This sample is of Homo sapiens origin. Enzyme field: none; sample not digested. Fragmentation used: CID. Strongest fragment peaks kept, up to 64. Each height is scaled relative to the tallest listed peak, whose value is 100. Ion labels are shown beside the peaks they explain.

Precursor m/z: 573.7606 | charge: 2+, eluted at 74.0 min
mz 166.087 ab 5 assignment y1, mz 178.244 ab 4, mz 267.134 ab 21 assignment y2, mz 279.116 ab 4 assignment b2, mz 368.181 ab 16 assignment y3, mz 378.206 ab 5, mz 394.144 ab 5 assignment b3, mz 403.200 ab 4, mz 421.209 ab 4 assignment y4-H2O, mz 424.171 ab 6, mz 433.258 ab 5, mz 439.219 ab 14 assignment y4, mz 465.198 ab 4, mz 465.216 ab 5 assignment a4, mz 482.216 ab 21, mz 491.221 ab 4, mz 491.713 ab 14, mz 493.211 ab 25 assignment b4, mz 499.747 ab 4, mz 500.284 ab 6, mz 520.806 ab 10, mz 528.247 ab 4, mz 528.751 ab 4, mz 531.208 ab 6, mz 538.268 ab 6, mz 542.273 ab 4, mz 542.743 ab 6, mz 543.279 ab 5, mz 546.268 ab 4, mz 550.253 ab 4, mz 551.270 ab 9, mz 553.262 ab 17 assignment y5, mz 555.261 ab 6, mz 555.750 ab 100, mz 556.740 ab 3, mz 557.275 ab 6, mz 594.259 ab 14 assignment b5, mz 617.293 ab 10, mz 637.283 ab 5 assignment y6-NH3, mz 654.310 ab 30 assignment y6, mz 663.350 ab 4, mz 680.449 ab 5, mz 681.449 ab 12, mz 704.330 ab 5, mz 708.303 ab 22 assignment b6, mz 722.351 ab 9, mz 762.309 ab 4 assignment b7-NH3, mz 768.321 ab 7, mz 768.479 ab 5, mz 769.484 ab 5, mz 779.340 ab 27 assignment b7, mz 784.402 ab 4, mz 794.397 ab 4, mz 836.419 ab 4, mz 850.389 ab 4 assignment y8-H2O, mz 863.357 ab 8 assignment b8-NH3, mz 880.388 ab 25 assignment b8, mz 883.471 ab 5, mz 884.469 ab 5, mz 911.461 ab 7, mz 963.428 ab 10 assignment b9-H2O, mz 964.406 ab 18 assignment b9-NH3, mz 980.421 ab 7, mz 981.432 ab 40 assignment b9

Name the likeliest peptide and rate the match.
MFDVTNATTF - 99%